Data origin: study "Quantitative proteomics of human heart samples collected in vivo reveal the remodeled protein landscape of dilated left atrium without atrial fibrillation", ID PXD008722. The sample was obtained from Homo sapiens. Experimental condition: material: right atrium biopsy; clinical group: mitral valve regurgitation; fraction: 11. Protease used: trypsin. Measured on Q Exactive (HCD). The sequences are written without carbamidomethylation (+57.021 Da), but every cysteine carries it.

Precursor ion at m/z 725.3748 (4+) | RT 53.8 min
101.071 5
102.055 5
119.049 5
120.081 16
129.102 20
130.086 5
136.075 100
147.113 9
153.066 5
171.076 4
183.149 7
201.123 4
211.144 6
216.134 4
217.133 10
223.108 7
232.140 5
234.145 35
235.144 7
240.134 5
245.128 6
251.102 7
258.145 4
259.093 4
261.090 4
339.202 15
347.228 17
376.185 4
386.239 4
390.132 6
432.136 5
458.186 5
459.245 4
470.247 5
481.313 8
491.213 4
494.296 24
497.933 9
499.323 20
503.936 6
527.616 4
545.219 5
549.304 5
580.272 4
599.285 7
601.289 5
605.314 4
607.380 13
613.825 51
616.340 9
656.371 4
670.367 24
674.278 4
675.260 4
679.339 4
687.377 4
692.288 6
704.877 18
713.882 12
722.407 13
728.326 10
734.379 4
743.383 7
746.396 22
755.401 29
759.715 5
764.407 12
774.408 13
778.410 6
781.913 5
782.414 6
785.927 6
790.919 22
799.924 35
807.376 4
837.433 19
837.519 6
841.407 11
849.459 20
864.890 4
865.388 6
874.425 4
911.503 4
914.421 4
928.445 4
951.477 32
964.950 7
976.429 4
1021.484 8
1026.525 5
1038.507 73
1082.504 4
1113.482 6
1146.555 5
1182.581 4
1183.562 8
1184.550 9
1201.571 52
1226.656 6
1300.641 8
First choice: KEKIPLQMEELSTAVYSNDDLFISK [99%]
Modifications: none
Chemical formula: C129H208N30O43S
Theoretical neutral mass: 2897.4732 Da
Mass error: -1.1 ppm
Intensity explained: 76%
Cleavages seen: 20 of 24
Source protein: Reticulon-4 (RTN4, Q9NQC3)
Protein positions: 825-849
Organism: Homo sapiens
Identified fragments: {"y1": 147.11, "y2": 234.15, "y3": 347.23, "y4": 494.30, "y5": 607.38, "y6": 722.41, "y7": 837.43, "y8": 951.48, "y9": 1038.51, "y10": 1201.57, "y10++": 601.29, "y11": 1300.64, "b2": 258.15, "b3": 386.24, "b4": 499.32, "b7": 837.52, "b9++": 549.30, "b10++": 613.83, "b11++": 670.37, "b12++": 713.88, "b13++": 764.41, "b14++": 799.92, "b15++": 849.46, "b20++": 1146.56, "y1-H2O": 129.10, "y1-NH3": 130.09, "y2-H2O": 216.13, "y9-NH3": 1021.48, "y10-H2O": 1183.56, "y10-NH3": 1184.55, "b2-H2O": 240.13, "b4-H2O": 481.31, "b10-NH3++": 605.31, "b12-H2O++": 704.88, "b13-H2O++": 755.40, "b14-H2O++": 790.92, "int(IP-CO)": 183.15, "int(LS)": 201.12, "int(IP)": 211.14, "int(YS-CO)": 223.11, "int(YS)": 251.10, "int(EE)": 259.09, "int(ME)": 261.09, "int(PLQ)": 339.20, "int(DLF)": 376.19, "int(MEE)": 390.13, "int(SNDD)": 432.14, "int(NDDL)": 458.19, "int(DDLF)": 491.21, "int(PLQME)": 599.29, "int(PLQMEE)": 728.33, "imm Q": 101.07, "imm E": 102.06, "imm F": 120.08, "imm Y": 136.08}